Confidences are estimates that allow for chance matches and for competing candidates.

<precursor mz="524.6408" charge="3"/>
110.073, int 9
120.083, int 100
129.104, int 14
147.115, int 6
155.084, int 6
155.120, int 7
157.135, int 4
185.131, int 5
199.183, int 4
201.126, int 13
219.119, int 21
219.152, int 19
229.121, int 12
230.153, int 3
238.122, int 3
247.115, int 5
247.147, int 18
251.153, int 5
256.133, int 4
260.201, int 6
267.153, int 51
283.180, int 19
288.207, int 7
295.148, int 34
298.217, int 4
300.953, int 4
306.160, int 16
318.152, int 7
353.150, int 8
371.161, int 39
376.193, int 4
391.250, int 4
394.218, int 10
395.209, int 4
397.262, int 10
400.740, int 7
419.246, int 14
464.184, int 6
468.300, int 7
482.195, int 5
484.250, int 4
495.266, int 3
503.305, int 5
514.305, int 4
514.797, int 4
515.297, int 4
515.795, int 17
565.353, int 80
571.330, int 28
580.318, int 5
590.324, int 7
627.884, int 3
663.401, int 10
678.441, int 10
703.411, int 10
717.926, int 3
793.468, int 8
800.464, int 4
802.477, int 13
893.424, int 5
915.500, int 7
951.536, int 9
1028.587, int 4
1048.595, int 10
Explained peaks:
- y5, 571.330
- a2, 219.119
- y12++, 663.401
- y8, 915.500
- y2, 288.207
- b3, 318.152
- y7++, 400.740
- p-CH4SO+++, 503.305
- b2, 247.115
- y9++ isotope, 515.297
- y9++, 514.797
- y4, 514.305
- y9, 1028.587
- y11++, 627.884
Possible sequences:
- M[Oxidation]VAILLDTKGPEIR: 90%
Elemental formula: C69H122N18O21S | Theoretical neutral mass: 1570.8753 Da | Mass error: +16.1 ppm | Explained intensity: 15% | Cleavages seen: 8 of 13 | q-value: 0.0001 | Neutral mass: 1570.901 Da

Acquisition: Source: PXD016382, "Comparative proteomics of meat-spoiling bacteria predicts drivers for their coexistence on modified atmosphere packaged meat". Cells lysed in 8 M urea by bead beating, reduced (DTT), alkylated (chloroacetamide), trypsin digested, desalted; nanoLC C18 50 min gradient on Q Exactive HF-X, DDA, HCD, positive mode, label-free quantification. Recorded for this sample: material: bacterial cells; medium: meat simulation medium; time: exponential growth phase. Protein cleavage by trypsin. Setup: Q Exactive HF-X, HCD.